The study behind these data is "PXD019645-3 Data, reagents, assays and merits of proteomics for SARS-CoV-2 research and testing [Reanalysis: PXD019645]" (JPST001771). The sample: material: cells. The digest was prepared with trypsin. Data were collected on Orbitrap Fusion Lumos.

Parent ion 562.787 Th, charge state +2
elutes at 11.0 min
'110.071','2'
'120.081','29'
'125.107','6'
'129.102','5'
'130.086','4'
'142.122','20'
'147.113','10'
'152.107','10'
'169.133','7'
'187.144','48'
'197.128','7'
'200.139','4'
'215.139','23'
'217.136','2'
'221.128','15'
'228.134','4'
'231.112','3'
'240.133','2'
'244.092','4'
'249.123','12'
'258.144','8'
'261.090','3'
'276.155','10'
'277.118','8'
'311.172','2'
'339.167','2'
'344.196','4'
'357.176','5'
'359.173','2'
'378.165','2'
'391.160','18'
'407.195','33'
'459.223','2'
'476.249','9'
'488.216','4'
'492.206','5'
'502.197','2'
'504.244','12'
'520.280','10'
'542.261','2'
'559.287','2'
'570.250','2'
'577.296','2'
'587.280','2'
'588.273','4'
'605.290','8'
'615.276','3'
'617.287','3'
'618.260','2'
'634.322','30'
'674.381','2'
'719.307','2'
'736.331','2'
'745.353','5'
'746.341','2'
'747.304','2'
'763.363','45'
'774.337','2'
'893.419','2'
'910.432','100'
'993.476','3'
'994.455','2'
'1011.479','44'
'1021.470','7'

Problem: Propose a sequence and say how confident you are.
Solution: LTFENIMEK
Probability: 99%
Other contenders: none

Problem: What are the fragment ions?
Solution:
immonium F	120.08
y1-H2O	129.10
y1-NH3	130.09
y1	147.11
a2	187.14
b2-H2O	197.13
internal NI-CO	200.14
b2	215.14
internal TF-CO	221.13
internal NI	228.13
internal TF-H2O	231.11
internal EN	244.09
internal TF	249.12
y2-H2O	258.14
internal ME	261.09
y2	276.16
internal FE	277.12
internal ENI-H2O	339.17
b3-H2O	344.20
internal ENI	357.18
internal NIM	359.17
internal TFE	378.17
internal FEN	391.16
y3	407.20
internal ENIM	488.22
internal TFEN	492.21
internal FENI	504.24
y4	520.28
a5	577.30
b5-H2O	587.28
b5	605.29
y5	634.32
y6-H2O	745.35
y6-NH3	746.34
y6	763.36
y7	910.43
y8-H2O	993.48
y8-NH3	994.46
y8	1011.48

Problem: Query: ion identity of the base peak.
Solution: The peak at m/z 910.432 is assigned to y7, which represents the last 7 residues (FENIMEK), charge 1+.

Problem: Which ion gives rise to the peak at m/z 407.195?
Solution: The annotation at m/z 407.195 is y3, which stands for the last 3 residues (MEK), charge 1+.